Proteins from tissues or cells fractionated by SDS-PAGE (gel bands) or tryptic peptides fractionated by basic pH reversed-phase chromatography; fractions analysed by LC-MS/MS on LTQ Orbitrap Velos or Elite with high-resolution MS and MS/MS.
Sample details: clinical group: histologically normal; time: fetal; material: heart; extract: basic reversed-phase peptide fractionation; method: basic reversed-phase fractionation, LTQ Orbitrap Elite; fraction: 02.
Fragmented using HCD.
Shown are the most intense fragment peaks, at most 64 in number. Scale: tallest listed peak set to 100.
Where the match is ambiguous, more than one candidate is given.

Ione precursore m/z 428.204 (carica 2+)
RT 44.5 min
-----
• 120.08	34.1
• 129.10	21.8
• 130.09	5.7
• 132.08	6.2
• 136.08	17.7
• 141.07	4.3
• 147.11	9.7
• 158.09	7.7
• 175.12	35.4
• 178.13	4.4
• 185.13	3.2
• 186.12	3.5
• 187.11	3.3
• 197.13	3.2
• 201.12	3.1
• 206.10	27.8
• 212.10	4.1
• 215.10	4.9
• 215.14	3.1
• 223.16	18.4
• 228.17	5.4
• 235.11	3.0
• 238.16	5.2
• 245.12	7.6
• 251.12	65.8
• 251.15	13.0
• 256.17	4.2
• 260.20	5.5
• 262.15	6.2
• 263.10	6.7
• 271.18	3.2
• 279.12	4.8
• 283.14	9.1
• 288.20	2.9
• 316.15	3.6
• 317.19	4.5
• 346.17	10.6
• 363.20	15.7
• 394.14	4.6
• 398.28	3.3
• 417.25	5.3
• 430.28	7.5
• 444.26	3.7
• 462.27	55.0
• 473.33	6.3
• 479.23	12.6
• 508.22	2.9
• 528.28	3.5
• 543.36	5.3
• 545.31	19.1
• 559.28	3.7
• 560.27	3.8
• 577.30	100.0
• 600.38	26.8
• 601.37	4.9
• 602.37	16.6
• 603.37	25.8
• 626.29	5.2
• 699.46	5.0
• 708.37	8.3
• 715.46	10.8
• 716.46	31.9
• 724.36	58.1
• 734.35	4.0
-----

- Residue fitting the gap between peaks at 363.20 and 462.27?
  The spacing comes out at 99.07. That corresponds to valine (V), residue mass 99.07.

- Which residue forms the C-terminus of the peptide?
  Arginine, i.e. R.

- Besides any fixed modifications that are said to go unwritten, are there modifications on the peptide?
  The answer is no.

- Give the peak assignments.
  175.12 y(1); 262.15 y(2); 363.20 y(3); 462.27 y(4); 577.30 y(5); 724.36 y(6); 279.12 b(2); 394.14 b(3); 158.09 y(1)-NH3; 245.12 y(2)-NH3; 346.17 y(3)-NH3; 444.26 y(4)-H2O; 559.28 y(5)-H2O; 560.27 y(5)-NH3; 251.12 a(2); 187.11 internal DV-CO; 201.12 internal VT; 215.10 internal DV; 235.11 internal FD-CO; 263.10 internal FD; 316.15 internal DVT; 120.08 immonium F

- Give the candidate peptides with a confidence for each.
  {"MFDVTSR": "confident, 99%"}